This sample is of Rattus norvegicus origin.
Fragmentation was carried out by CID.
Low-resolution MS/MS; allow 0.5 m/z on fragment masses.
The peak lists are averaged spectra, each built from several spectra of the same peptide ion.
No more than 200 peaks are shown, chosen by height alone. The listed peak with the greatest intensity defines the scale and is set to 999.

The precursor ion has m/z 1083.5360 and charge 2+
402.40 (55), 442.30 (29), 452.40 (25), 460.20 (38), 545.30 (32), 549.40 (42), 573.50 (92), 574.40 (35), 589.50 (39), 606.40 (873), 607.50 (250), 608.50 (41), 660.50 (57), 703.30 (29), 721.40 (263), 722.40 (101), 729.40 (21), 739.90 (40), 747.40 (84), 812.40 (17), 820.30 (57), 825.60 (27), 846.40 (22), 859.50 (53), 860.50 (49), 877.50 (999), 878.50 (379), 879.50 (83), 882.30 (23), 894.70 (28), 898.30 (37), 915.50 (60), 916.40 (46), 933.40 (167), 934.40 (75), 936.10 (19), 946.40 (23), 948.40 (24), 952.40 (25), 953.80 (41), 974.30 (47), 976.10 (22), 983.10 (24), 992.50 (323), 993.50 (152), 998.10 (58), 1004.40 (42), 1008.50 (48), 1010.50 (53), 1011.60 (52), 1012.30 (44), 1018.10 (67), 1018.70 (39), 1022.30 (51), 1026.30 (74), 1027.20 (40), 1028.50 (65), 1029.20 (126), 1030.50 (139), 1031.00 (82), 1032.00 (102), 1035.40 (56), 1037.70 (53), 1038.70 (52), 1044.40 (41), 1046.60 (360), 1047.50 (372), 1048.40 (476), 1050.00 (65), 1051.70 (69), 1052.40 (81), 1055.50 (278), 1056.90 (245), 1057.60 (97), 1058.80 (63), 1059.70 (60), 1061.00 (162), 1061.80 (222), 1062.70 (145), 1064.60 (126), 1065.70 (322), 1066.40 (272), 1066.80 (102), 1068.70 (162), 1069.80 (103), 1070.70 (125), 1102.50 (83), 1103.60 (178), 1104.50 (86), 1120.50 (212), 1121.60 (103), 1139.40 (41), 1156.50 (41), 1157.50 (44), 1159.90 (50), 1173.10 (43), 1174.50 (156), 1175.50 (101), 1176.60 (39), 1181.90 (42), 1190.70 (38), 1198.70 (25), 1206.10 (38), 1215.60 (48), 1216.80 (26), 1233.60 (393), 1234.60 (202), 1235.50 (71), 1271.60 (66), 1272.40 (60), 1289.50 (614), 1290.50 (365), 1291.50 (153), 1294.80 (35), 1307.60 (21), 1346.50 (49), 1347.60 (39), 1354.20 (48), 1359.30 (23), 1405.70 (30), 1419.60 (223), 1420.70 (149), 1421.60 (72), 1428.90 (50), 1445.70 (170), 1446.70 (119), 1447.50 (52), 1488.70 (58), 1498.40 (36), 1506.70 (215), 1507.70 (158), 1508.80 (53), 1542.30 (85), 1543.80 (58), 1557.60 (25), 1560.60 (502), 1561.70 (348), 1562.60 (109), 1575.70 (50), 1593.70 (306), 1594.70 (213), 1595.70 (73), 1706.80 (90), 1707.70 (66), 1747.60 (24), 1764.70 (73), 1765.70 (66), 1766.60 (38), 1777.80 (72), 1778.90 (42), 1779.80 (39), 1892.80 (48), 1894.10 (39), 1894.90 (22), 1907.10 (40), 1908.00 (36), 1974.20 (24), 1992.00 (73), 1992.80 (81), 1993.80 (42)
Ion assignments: y3 +QVR (402.40); y4 +F (549.40); y5 +G (606.40); y6 +D (721.40); y7 +V (820.30); y8 +G (877.50); y9 +D (992.50); y10 +Q (1120.50); y11 +L (1233.60); y12 +W (1419.60); y13 +S (1506.70); y14 +S (1593.70); y15 +L (1706.80); y16 +A (1777.80); b4 (460.20); b5 +L (573.50); b6 +S (660.50); b7 +S (747.40); b8 +W (933.40); b9 +L (1046.60); b10 +Q (1174.50); b11 +D (1289.50); b12 +G (1346.50); b13 +V (1445.70); b14 +D (1560.60); b16 +GF (1764.70); b17 +Q (1892.80); b18 +V (1992.00); y6-H2O (703.30); y8-H2O (859.50); y10-H2O (1102.50); y11-H2O (1215.60); y13-H2O (1488.70); y14-H2O (1575.70); b4-H2O (442.30); b7-H2O (729.40); b8-H2O (915.50); b9-H2O (1028.50); b10-H2O (1156.50); b10-NH3 (1157.50); b11-H2O (1271.60); a5 (545.30); b5 13C (574.40); y5 13C (607.50); y6 13C (722.40); y8 13C (878.50); b8 13C (934.40); y9 13C (993.50); y10 13C (1121.60); b10 13C (1175.50); y11 13C (1234.60); b11-H2O 13C (1272.40); b11 13C (1290.50); b12 13C (1347.60); y12 13C (1420.70); b13 13C (1446.70); y13 13C (1507.70); b14 13C (1561.70); y14 13C (1594.70); y15 13C (1707.70); b16 13C (1765.70); y16 13C (1778.90); b18 13C (1992.80)
Candidate: MKEALSSWLQDGVDGFQVR
Confidence in the match: 99%
Other possibilities: none
Mods: none
Monoisotopic mass: 2165.0575 Da
Share of listed intensity explained: 58%
Cleavages seen: 16 of 18
From protein: Amino acid transporter heavy chain SLC3A2 (Slc3a2, Q794F9)
Location: 224-242
Stretches of unproven order: M1-E3